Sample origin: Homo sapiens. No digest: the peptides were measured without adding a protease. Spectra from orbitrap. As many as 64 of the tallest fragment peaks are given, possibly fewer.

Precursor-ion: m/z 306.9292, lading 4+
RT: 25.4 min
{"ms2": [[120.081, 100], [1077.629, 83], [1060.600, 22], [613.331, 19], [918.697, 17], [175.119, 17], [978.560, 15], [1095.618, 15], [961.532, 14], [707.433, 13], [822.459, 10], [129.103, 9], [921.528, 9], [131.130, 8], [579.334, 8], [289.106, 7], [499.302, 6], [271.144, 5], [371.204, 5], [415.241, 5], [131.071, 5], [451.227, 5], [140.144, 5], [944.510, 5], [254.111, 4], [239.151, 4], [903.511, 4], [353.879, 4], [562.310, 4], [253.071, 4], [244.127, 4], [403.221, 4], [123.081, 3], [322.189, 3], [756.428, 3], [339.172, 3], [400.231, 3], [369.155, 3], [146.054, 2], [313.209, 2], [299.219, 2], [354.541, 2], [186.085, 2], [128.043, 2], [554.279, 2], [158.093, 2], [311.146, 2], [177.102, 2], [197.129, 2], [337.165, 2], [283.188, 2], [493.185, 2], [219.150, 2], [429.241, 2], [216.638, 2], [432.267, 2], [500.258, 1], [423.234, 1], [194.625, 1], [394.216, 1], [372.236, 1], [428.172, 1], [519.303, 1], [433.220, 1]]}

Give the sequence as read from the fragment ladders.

Taking the precursor at m/z 306.9292 with its charge of 4+, we get a neutral mass of 1223.688 Da.

y-ion ladder, read starting at the C-terminus, from H2O plus a proton (19.018):
y1 175.119: +156.101 = R
y3 432.267: +257.148 = a gap that may be E + K, or R + T (this step gives no order)
y4 579.334: +147.067 = F
y5 707.433: +128.099 = K
y6 822.459: +115.026 = D
y7 978.560: +156.101 = R
y8 1077.629: +99.069 = V
Final y -> MH+: 147.07 = F

Reading, N- to C-terminus: FVRDKF(257.148 Da)R (unresolved stretches are given as masses).

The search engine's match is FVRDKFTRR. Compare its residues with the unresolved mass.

257.148 Da is TR, whose residues add up to 257.149.
Its calculated mass is 1223.689 Da, and the precursor gives 1223.688.

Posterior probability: 99%
Annotated peaks: immonium F 120.081 | y1-NH3 158.093 | y1 175.119 | y3++ 216.638 | a2 219.150 | int DK 244.127 | y2-H2O 313.209 | int VRD 371.204 | int RDK 400.231 | y6-NH3++ 403.221 | y3-NH3 415.241 | y3 432.267 | int VRDK 499.302 | b4-H2O 500.258 | y4-NH3 562.310 | y4 579.334 | y5 707.433 | y6 822.459 | y7-NH3 961.532 | y7 978.560 | y8-NH3 1060.600 | y8 1077.629